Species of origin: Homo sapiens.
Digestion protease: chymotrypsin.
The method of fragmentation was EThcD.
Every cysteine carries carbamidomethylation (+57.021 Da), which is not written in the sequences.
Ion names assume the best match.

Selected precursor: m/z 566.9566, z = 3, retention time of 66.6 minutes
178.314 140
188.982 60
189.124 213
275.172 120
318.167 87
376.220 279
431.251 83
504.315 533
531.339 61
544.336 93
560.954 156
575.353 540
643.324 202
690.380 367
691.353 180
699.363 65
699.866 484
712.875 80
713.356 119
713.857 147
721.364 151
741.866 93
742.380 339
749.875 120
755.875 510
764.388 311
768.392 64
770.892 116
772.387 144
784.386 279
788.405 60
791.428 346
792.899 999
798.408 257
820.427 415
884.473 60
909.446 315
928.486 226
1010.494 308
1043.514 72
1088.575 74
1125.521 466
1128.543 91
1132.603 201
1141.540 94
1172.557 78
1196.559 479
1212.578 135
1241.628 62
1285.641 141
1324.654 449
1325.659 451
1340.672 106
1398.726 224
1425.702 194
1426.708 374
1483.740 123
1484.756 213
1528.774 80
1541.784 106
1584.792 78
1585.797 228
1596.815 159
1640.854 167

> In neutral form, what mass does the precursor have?
With 1.00728 as the proton mass, (m/z − 1.00728) × 3 = 1697.848 Da.

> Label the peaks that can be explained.
y2 at 189.12; y3 at 318.17; y4 at 431.25; y5 at 544.34; y7 at 788.41; y10 at 1141.54; y11 at 1212.58; y12 at 1340.67; y13(2+) at 721.36; y14(2+) at 749.88; z7 at 772.39; z8 at 909.45; z9 at 1010.49; z10 at 1125.52; z11 at 1196.56; z12 at 1324.65; z13 at 1425.70; z13(2+) at 713.36; z14(2+) at 741.87; z15(2+) at 798.41; b13(2+) at 691.35; b14(2+) at 755.88; b15(2+) at 784.39; c3 at 275.17; c4 at 376.22; c5 at 504.32; c6 at 575.35; c7 at 690.38; c8 at 791.43; c9 at 928.49; c10 at 1043.51; c11 at 1172.56; c12 at 1285.64; c12(2+) at 643.32; c13 at 1398.73; c13(2+) at 699.87; c14(2+) at 764.39; c15 at 1584.79; c15(2+) at 792.90; z12+H at 1325.66; z13+H at 1426.71; z14+H at 1483.74; z15+H at 1596.82; prec-H2O(3+) at 560.95; z13(2+) iso1 at 713.86; z14+H iso1 at 1484.76

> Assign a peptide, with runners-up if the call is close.
SLGTKADTHDEILEGL
Posterior probability: 0.99

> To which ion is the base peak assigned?
m/z 792.899 = c15(2+); the first 15 residues (SLGTKADTHDEILEG), charge 2+.

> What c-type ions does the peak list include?
c3, c4, c5, c6, c7, c8, c9, c10, c11, c12, c13, c14 and c15.

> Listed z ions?
z7, z8, z9, z10, z11, z12, z13, z14 and z15.